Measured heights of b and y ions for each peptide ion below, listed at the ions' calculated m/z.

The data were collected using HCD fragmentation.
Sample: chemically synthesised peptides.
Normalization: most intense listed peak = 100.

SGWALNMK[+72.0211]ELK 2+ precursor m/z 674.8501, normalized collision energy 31
145.061 13 b2+
147.113 28 y1+
260.197 19 y2+
331.140 79 b3+
389.239 16 y3+
402.177 54 b4+
474.265 2 y7++
515.261 8 b5+
589.356 19 y4+
602.823 2 y9++
629.304 1 b6+
631.334 1 y10++
720.396 41 y5+
834.439 77 y6+
947.523 71 y7+
1018.560 100 y8+
1202.587 2 b10+
1204.639 6 y9+

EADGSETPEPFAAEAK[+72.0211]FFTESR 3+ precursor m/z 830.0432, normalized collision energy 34
175.119 61 y1+
201.087 15 b2+
262.151 36 y2+
316.114 14 b3+
391.194 16 y3+
460.167 5 b5+
492.241 37 y4+
639.310 64 y5+
690.258 12 b7+
786.378 100 y6+
786.888 5 y13++
916.353 29 b9+
950.460 4 y16++
986.494 56 y7+
1057.531 70 y8+
1160.474 7 b11+
1186.574 46 y9+
1231.511 7 b12+
1257.611 32 y10+
1328.648 27 y11+
1572.769 10 y13+

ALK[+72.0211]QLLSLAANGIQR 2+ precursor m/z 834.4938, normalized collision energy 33
175.119 17 y1+
185.128 5 b2+
303.178 7 y2+
385.245 44 b3+
416.262 3 y3+
473.283 7 y4+
513.303 14 b4+
587.326 16 y5+
626.387 16 b5+
658.363 32 y6+
729.400 52 y7+
739.471 4 b6+
842.484 34 y8+
929.516 100 y9+
1042.600 84 y10+
1155.684 46 y11+
1283.743 54 y12+
1483.859 3 y13+

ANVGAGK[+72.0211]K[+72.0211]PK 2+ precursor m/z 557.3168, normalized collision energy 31
147.113 3 y1+
186.087 100 b2+
244.166 25 y2+
285.156 11 b3+
342.177 5 b4+
351.213 1 y5++
386.732 6 y6++
413.214 2 b5+
415.243 2 y7++
444.282 14 y3+
464.777 8 y8++
470.236 1 b6+
644.398 4 y4+
670.352 2 b7+
701.419 35 y5+
772.456 25 y6+
829.478 80 y7+
870.468 1 b8+
928.546 16 y8+
1042.589 1 y9+

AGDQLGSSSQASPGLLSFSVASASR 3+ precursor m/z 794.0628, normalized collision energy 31
129.066 13 b2+
175.119 59 y1+
244.093 13 b3+
262.151 18 y2+
333.188 26 y3+
372.151 21 b4+
420.220 30 y4+
485.235 26 b5+
491.257 82 y5+
542.257 32 b6+
569.317 12 y11++
590.326 17 y6+
629.289 13 b7+
646.354 20 y13++
677.358 74 y7+
689.870 4 y14++
824.426 66 y8+
911.458 100 y9+
948.477 7 y20++
1002.449 18 b11+
1024.542 77 y10+
1089.481 61 b12+
1137.626 3 y11+
1194.648 4 y12+
1243.555 11 b14+
1291.700 17 y13+
1356.639 1 b15+
1556.755 2 b17+

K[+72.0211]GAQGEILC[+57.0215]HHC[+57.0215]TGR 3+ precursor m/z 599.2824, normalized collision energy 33
175.119 100 y1+
258.145 58 b2+
329.182 76 b3+
457.241 10 b4+
493.219 8 y4+
643.305 8 b6+
782.853 71 b13++

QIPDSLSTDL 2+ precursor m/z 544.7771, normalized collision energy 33
132.102 71 y1+
242.150 39 b2+
247.129 100 y2+
348.177 10 y3+
435.209 11 y4+
454.230 9 b4+
541.262 41 b5+
654.346 18 b6+
741.378 7 b7+
842.425 3 b8+
847.404 6 y8+
957.452 3 b9+

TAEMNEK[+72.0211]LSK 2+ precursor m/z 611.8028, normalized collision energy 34
147.113 25 y1+
173.092 62 b2+
234.145 18 y2+
302.135 18 b3+
347.229 16 y3+
525.760 8 y8++
547.345 14 y4+
676.388 8 y5+
790.430 15 y6+
921.471 100 y7+
1050.514 12 y8+